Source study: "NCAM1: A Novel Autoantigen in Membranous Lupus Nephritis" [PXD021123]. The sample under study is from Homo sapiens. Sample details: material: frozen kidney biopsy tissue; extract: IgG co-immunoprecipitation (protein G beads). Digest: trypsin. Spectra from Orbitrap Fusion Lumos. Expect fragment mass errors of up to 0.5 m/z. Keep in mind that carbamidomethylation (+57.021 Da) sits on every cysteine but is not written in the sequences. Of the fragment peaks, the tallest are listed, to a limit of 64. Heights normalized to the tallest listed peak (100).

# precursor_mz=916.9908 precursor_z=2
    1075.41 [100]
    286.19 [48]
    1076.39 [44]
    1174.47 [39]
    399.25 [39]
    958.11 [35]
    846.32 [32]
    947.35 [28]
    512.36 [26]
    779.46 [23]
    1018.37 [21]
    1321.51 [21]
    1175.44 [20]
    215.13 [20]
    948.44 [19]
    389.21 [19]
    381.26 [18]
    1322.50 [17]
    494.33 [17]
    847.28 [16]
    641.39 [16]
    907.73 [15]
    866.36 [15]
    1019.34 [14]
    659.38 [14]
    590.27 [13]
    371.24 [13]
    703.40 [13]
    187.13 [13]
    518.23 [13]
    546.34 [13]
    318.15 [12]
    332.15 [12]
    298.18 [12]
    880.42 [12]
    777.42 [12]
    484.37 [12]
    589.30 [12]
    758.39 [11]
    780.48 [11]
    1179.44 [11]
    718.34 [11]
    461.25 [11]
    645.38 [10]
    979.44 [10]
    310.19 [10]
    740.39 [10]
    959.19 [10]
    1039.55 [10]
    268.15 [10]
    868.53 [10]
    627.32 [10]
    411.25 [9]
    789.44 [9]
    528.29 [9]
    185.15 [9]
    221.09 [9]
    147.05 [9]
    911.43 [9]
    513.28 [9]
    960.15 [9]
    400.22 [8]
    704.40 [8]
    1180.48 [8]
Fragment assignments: 147.05 y1 +K | 318.15 y4 +GGG | 389.21 y5 +A | 518.23 y6 +E | 589.30 y7 +A | 718.34 y8 +E | 789.44 y9 +A | 846.32 y10 +G | 947.35 y11 +T | 1018.37 y12 +A | 1075.41 y13 +G | 1174.47 y14 +V | 1321.51 y15 +F | 215.13 b2 +TL | 286.19 b3 +A | 399.25 b4 +L | 512.36 b5 +L | 659.38 b6 +F | 758.39 b7 +V | 268.15 b3-H2O | 381.26 b4-H2O | 494.33 b5-H2O | 641.39 b6-H2O | 740.39 b7-H2O | 868.53 b9-H2O | 187.13 a2 | 484.37 a5 | 371.24 a4 or y5-H2O | 400.22 b4 iso1 | 513.28 b5 iso1 | 847.28 y10 iso1 | 948.44 y11 iso1 | 1019.34 y12 iso1 | 1076.39 y13 iso1 | 1175.44 y14 iso1 | 1322.50 y15 iso1
Best hit: TLALLFVGATGAEAEAGGGK [confident]
Modifications: none
Molecular formula: C81H133N21O27
Calculated monoisotopic mass: 1831.9680 Da
Precursor error: -0.5 ppm
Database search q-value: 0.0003
From protein: Myosin-1 (MYH1, P12882)
Protein positions: 619-638
Protein's organism: Homo sapiens
Neutral mass: 1831.967 Da
Order taken from the database: T1-L2